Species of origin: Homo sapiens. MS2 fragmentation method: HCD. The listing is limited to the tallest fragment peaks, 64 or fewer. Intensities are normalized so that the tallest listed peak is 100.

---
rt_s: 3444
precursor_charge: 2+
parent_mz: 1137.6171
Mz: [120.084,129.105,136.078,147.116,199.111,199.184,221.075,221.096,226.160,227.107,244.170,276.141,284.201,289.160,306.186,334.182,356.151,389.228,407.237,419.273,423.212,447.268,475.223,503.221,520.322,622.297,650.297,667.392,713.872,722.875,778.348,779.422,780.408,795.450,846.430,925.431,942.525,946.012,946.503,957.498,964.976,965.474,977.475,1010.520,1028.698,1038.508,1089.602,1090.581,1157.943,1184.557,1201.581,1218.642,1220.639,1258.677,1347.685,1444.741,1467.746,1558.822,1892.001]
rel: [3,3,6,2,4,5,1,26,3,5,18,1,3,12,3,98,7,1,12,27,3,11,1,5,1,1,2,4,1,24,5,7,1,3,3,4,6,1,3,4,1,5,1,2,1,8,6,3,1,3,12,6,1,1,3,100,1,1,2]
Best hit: KVRYGLIPEEFFQFLYPK
Confidence in the match: 99%
Not ruled out: none
Modifications: none
Chemical formula: C113H164N24O26
Calculated mass: 2273.2249 Da
Mass error: -2.3 ppm
Share of listed intensity explained: 69%
Protein: ATP synthase peripheral stalk subunit b, mitochondrial (ATP5PB, P24539)
Residues: 53-70
Taxon: Homo sapiens
Marked peaks: 120.084 is F immonium; 129.105 is y1-H2O; 136.078 is Y immonium; 147.116 is y1; 226.160 is y2-H2O; 244.170 is y2; 284.201 is GLI internal; 334.182 is YGL internal; 356.151 is PEE internal; 389.228 is y3-H2O; 407.237 is y3; 423.212 is FFQ internal; 447.268 is YGLI internal; 503.221 is PEEF internal; 520.322 is y4; 650.297 is PEEFF internal; 667.392 is y5; 713.872 is y11-H2O++; 722.875 is y11++; 779.422 is y12++; 795.450 is y6; 942.525 is y7; 946.012 is y15++; 1089.602 is y8; 1218.642 is y9; 1347.685 is y10; 1444.741 is y11